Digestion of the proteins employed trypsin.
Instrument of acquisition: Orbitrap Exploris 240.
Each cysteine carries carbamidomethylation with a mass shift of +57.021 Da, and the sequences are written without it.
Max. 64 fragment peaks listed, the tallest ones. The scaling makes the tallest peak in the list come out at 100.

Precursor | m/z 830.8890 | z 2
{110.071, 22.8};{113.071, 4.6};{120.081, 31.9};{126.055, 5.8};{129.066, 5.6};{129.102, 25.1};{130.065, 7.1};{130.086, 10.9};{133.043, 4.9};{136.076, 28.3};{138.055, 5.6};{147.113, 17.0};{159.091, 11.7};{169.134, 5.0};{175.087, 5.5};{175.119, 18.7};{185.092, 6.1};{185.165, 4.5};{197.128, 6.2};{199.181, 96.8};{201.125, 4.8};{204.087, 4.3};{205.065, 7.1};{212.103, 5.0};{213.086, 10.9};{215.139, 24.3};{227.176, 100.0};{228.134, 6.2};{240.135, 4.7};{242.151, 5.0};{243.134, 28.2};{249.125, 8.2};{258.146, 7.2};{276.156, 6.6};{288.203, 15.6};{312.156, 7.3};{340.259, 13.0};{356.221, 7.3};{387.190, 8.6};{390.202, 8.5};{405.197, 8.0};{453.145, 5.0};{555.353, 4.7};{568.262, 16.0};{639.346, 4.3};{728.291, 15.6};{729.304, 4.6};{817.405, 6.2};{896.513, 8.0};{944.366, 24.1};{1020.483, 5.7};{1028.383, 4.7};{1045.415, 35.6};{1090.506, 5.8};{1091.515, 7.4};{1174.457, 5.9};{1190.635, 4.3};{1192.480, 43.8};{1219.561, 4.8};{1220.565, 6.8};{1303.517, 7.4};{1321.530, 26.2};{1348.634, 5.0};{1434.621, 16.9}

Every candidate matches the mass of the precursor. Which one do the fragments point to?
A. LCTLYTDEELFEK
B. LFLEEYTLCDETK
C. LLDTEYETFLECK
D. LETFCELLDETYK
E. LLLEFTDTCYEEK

Which one? E, LLLEFTDTCYEEK.

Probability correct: 99%
Fragment assignments:
147.11	y1+
276.16	y2+
405.20	y3+
568.26	y4+
728.29	y5+
944.37	y7+
1045.42	y8+
1192.48	y9+
1321.53	y10+
1434.62	y11+
227.18	b2+
340.26	b3+
129.10	y1-H2O+
130.09	y1-NH3+
258.15	y2-H2O+
387.19	y3-H2O+
1028.38	y8-NH3+
1303.52	y10-H2O+
199.18	a2+
215.14	LE-CO internal
243.13	LE internal
249.13	FT internal
390.20	LEF internal
453.15	CYE internal
120.08	immonium F
133.04	immonium C(cam)
136.08	immonium Y